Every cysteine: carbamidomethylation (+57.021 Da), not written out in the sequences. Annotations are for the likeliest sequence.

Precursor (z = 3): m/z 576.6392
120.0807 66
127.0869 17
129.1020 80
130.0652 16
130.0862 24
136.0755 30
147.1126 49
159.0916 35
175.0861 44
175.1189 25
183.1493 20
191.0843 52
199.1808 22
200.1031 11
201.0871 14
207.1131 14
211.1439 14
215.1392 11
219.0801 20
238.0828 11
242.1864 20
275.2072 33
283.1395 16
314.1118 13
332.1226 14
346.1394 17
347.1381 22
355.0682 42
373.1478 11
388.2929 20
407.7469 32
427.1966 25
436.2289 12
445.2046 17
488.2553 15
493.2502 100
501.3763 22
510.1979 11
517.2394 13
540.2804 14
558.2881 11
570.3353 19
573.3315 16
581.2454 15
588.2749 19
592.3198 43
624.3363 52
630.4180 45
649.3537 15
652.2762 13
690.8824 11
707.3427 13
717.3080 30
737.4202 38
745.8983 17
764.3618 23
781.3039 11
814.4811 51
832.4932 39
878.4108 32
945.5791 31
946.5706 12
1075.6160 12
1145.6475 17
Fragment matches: 175.1189: y1 +R, 436.2289: y4 +GGF, 493.2502: y5 +G, 592.3198: y6 +V, 707.3427: y7 +D, 764.3618: y8 +G, 878.4108: y9 +N, 211.1439: b2 +PI, 624.3363: b6, 737.4202: b7 +I, 832.4932: b8-H2O, 183.1493: a2, 120.0807: Imm-F
Top candidate: PIVGQEILNGDVGGGFR
Reliability: 0.99
Modifications: none | Elemental formula: C76H122N22O24 | Calculated monoisotopic mass: 1726.9002 Da | Mass error: -2.6 ppm | Intensity explained: 29% | Bonds covered: 10 of 16 | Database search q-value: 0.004 | Precursor neutral mass: 1726.896 Da | Order taken from the database: P1-I2, V3-E6, G14-F16

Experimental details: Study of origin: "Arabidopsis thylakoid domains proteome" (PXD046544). The analysed material came from Arabidopsis thaliana. Sample conditions: strain: Col-0; genotype: wild type; material: thylakoid grana fraction. Peptides were generated by digestion with trypsin. Mass spectrometer Q Exactive, fragmentation HCD.